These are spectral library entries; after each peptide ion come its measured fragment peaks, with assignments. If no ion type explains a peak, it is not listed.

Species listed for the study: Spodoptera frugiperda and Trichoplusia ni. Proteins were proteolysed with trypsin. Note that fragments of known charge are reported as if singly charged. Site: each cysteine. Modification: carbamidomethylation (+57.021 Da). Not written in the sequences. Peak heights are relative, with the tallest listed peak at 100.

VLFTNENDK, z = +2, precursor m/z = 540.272
    (120.081,11%) [immonium F]
    (129.102,5%) [y1-H2O]
    (147.112,2%) [y1]
    (185.165,54%) [a2]
    (213.160,23%) [b2]
    (249.122,3%) [internal FT]
    (262.141,2%) [y2]
    (376.183,7%) [y3]
    (425.193,3%) [y7-H2O^2]
    (434.198,2%) [y7^2]
    (505.224,3%) [y4]
    (602.239,2%) [y5-NH3]
    (619.269,16%) [y5]
    (702.302,2%) [y6-H2O]
    (703.279,2%) [y6-NH3]
    (720.317,37%) [y6]
    (849.374,15%) [y7-H2O]
    (867.385,100%) [y7]
    (980.464,21%) [y8]
Posterior probability: 0.99

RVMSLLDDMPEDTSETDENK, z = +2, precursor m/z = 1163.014
    (129.102,7%) [y1-H2O]
    (147.113,6%) [y1]
    (217.081,5%) [internal DT]
    (244.129,5%) [y2-NH3]
    (261.156,18%) [y2]
    (372.188,5%) [y3-H2O]
    (390.198,4%) [y3]
    (587.336,4%) [b5]
    (606.273,14%) [y5]
    (815.436,26%) [b7]
    (913.429,5%) [b8-NH3]
    (923.398,7%) [y8]
    (930.471,100%) [b8]
    (1061.515,70%) [b9]
    (1154.498,6%) [p-NH3^2]
    (1264.523,16%) [y11]
    (1395.548,4%) [y12]
    (1402.634,40%) [b12]
    (1503.681,5%) [b13]
    (1510.568,6%) [y13]
    (1719.737,6%) [b15]
    (1935.814,13%) [b17]
Posterior probability: 0.99